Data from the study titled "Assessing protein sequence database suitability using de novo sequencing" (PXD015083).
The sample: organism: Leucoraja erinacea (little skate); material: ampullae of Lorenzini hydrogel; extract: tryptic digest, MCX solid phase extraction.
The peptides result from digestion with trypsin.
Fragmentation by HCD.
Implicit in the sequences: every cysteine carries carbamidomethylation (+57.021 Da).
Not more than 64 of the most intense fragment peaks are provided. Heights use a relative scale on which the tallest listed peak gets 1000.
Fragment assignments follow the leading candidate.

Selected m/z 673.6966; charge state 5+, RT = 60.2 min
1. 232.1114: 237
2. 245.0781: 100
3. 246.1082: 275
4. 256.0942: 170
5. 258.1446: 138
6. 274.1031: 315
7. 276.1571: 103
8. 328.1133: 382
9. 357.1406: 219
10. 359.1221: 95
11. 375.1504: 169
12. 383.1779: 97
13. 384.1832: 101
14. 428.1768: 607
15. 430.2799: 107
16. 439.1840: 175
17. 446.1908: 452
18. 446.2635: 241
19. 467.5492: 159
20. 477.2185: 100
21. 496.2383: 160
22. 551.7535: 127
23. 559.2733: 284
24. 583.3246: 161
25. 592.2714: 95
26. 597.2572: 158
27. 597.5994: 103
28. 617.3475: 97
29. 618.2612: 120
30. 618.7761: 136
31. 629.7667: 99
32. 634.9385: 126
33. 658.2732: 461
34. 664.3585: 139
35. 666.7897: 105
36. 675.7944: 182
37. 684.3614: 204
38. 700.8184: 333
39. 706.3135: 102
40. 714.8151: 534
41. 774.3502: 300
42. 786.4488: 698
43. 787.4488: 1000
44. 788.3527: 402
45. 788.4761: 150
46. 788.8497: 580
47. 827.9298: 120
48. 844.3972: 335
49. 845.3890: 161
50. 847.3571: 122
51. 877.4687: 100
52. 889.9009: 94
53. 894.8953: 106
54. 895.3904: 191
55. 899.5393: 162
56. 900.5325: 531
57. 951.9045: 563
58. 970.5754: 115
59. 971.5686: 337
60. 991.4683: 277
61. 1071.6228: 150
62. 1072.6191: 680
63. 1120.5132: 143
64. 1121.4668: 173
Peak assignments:
- y2 +EK, 276.1571
- y4 +GL, 446.2635
- y5 +H, 583.3246
- y6 +T, 684.3614
- y7 +C, 844.3972
- y8 +F, 991.4683
- y8 2+, 496.2383
- y9 +E, 1120.5132
- y10 2+ +D, 618.2612
- y15 2+, 895.3904
- y15 3+, 597.2572
- b7, 847.3571
- b9 +HH, 1121.4668
- b10 2+ +H, 629.7667
- b11 2+ +G, 658.2732
- b11 3+, 439.1840
- b12 2+ +L, 714.8151
- b13 2+ +F, 788.3527
- b16 2+ +PDD, 951.9045
- b16 3+, 634.9385
- y2-H2O, 258.1446
- y9-H2O 2+, 551.7535
- y11-NH3 2+, 666.7897
- a2, 232.1114
- internal PDD, 328.1133
- internal NDE, 359.1221
- b13 2+ iso1, 788.8497
Likeliest peptide: CVEHFSSHHHGLFPDDLNDEFCTHGLEK (secure)
Modified residues: only the fixed ones; Chemical formula: C146H206N42O47S2; Calculated monoisotopic mass: 3363.4462 Da; Matched intensity: 41%; Neutral mass: 3363.447 Da; Cleavage: one end was not made by the enzyme